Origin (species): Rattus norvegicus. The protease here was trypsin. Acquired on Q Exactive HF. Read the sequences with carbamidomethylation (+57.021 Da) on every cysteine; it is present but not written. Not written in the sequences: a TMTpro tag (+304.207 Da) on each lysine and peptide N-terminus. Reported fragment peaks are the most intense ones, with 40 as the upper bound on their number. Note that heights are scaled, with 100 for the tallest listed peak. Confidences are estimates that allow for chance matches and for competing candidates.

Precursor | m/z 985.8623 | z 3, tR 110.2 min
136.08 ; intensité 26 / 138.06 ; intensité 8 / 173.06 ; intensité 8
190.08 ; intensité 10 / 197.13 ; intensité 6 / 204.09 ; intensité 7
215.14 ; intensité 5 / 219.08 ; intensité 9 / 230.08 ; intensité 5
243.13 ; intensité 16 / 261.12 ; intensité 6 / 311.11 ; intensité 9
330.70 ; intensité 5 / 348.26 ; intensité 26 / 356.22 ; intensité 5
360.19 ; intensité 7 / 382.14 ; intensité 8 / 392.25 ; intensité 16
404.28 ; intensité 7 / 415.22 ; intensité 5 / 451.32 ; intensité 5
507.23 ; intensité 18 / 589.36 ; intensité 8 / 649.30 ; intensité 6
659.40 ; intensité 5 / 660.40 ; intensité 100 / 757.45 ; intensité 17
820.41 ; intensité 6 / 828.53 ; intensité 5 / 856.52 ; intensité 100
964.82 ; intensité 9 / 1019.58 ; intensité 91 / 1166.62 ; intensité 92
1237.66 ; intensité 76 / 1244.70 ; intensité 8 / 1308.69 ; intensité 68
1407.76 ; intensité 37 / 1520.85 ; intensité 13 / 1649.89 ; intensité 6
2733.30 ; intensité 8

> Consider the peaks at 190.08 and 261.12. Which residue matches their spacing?
Difference 71.04, in line with alanine (A) (residue mass 71.04).

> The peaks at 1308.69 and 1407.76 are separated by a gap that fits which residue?
The gap equals 99.07 and corresponds to valine (V), which has a residue mass of 99.07.

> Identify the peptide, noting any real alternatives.
VGAGAPVYM(ox)AAVLEYLTAEILELAGN (99%)

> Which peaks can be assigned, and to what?
b5 (660.40), b7 (856.52), b9 (1166.62), b8 (1019.58), b10 (1237.66), b11 (1308.69), b12 (1407.76), imm. Y (136.08), internal PVYM(ox) (507.23), b6 (757.45), internal LE (243.13), b13 (1520.85), y2 (190.08), internal YM(ox) (311.11), internal M(ox)A (219.08), b4 (589.36), b11-CH4SO (1244.70), internal YM(ox)A (382.14), y2-NH3 (173.06), b1 (404.28), internal PVY (360.19), internal PVYM(ox)AA (649.30), y3 (261.12), internal PV (197.13), b14 (1649.89), internal LT (215.14), a7 (828.53), internal LTAE (415.22), internal EIL (356.22)

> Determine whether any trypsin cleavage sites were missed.
None.

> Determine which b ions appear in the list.
b1, b4, b5, b6, b7, b8, b9, b10, b11, b12, b13 and b14.

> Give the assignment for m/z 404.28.
m/z 404.28: b1, the first residue (V), charge 1+.